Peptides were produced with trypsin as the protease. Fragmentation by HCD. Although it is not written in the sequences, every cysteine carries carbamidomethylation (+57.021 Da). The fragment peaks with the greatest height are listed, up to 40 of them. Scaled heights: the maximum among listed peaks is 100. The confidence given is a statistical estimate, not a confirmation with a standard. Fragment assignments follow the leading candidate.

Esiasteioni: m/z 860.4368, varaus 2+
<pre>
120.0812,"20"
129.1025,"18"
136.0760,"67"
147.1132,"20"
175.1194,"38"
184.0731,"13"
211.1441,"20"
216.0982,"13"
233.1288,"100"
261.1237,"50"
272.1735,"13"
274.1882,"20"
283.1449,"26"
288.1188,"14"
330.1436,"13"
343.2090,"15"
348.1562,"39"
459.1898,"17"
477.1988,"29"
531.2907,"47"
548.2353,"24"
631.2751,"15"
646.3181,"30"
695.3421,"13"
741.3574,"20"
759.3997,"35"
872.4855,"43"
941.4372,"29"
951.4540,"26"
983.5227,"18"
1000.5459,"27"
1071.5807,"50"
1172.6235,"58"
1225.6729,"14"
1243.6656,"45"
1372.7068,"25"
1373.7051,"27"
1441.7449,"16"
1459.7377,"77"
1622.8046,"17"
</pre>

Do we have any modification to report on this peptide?
No, nothing to report.

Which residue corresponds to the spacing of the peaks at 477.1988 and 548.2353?
Measured gap 71.0365 versus residue mass 71.0371: a match to alanine (A).

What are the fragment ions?
175.1194 (y1 +R); 274.1882 (y2 +V); 531.2907 (y4 +QE); 646.3181 (y5 +D); 759.3997 (y6 +I); 872.4855 (y7 +L); 1000.5459 (y8 +Q); 1071.5807 (y9 +A); 1172.6235 (y10 +T); 1243.6656 (y11 +A); 1372.7068 (y12 +E); 1459.7377 (y13 +S); 1622.8046 (y14 +Y); 261.1237 (b2 +PY); 348.1562 (b3 +S); 477.1988 (b4 +E); 548.2353 (b5 +A); 983.5227 (y8-NH3); 330.1436 (b3-H2O); 459.1898 (b4-H2O); 631.2751 (b6-H2O); 233.1288 (a2); 288.1188 (SEA internal); 136.0760 (imm Y); 1373.7051 (y12 iso1)

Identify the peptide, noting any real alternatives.
PYSEATAQLIDQEVR, confident, 99%

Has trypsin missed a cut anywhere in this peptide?
There are none.